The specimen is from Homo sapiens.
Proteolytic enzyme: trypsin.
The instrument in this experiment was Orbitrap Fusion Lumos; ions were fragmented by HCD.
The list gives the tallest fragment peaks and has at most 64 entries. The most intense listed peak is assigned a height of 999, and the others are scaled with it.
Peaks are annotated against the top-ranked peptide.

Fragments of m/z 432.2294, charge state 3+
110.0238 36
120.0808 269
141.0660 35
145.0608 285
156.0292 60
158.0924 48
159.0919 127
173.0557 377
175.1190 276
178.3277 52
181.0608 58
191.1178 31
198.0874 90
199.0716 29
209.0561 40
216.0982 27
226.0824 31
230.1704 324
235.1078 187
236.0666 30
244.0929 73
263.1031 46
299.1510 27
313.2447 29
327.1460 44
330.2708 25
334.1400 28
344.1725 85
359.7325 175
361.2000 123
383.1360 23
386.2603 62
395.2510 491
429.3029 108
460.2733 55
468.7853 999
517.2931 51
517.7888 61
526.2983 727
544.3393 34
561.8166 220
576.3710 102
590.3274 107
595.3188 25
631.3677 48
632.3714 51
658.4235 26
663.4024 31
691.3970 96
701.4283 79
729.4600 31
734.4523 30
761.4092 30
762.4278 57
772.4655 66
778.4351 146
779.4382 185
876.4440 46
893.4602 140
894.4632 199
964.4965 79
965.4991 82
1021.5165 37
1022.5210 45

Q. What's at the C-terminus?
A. That is arginine (R).

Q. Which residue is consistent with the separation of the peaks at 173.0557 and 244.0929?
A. With a residue mass of 71.0371, alanine (A) matches the gap of 71.0372.

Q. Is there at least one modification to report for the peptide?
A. Yes, the peptide has a TMT 6/10/11-plex tag on K7.

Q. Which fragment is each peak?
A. 120.0808 (immonium F) | 145.0608 (a2) | 158.0924 (y1-NH3) | 159.0919 (immonium W) | 173.0557 (b2) | 175.1190 (y1) | 216.0982 (a3) | 226.0824 (b3-H2O) | 230.1704 (tag ion) | 235.1078 (internal DF-CO) | 244.0929 (b3) | 263.1031 (internal DF) | 334.1400 (internal ADF) | 344.1725 (y2-NH3) | 359.7325 (y3++) | 361.2000 (y2) | 395.2510 (y4++) | 429.3029 (internal AK[TMT6plex]) | 460.2733 (y5-NH3++) | 468.7853 (y5++) | 517.2931 (y6-H2O++) | 517.7888 (y6-NH3++) | 526.2983 (y6++) | 561.8166 (y7++) | 576.3710 (internal FAK[TMT6plex]) | 590.3274 (y8++) | 691.3970 (internal DFAK[TMT6plex]) | 701.4283 (y3-NH3) | 772.4655 (y4-NH3)

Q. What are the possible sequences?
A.
1. DGADFAK[TMT6plex]WR, very strong

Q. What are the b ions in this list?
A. b2 and b3.